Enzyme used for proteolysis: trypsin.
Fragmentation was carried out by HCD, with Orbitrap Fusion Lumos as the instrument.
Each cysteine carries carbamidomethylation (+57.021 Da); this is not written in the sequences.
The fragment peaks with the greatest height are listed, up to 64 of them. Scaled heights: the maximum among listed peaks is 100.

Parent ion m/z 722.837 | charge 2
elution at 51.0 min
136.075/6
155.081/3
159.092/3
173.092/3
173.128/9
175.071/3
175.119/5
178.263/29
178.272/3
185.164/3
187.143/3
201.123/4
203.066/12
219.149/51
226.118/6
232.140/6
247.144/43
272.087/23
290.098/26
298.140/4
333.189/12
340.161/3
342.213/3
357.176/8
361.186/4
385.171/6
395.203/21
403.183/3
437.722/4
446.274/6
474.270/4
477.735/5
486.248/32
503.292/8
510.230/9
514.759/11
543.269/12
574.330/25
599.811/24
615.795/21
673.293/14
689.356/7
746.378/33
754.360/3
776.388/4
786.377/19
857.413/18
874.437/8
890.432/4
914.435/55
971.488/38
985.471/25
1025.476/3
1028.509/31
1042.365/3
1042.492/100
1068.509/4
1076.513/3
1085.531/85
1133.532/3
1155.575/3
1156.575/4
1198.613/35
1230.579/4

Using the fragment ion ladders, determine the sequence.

The 2+ precursor ion, m/z 722.837, has neutral mass 1443.659 Da.

Start at 19.018 (water plus a proton) and follow the y series from the C-terminus:
y1 175.119: +156.101 = R
y2 232.140: +57.021 = G
y3 395.203: +163.063 = Y
y4 510.230: +115.027 = D
y5 673.293: +163.063 = Y
y6 786.377: +113.084 = L/I
y7 857.413: +71.036 = A
y8 914.435: +57.022 = G
y9 985.471: +71.036 = A
y10 1042.492: +57.021 = G
y11 1155.575: +113.083 = L/I
Going from the last y ion to the whole peptide (MH+): 289.09 = a gap that fits C(+57.02) + E (order open)

Stepping through the b ions from the N-terminus, beginning from a proton (1.007):
b2 203.066: +202.059 = a gap that fits A + M, or D + S (order open)
b3 290.098: +87.032 = S
b4 403.183: +113.085 = L/I

Result: [gap 202.059]SLGAGALYDYGR, incomplete where a mass is shown. Mass does not tell L from I, so L stands for either.

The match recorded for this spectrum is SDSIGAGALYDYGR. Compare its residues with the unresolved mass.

202.059 = SD (calculated 202.059)
Its calculated mass is 1443.663 Da, and the precursor gives 1443.659.

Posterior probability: 0.99
What each peak is: {"1042.492": "y10", "914.435": "y8", "290.098": "b3", "985.471": "y9", "272.087": "b3-H2O", "395.203": "y3", "786.377": "y6", "857.413": "y7", "673.293": "y5", "203.066": "b2", "510.230": "y4", "232.140": "y2", "385.171": "b4-H2O", "136.075": "Y immonium", "175.119": "y1", "1025.476": "y10-NH3", "175.071": "a2", "403.183": "b4", "1155.575": "y11"}
Further peaks fit a co-eluting peptide: TLPGWNTDISNAR (2+, m/z 722.86): y7 776.388, y8 890.432, y9 1076.513, b10 1085.531, y10 1133.532, y11 1230.579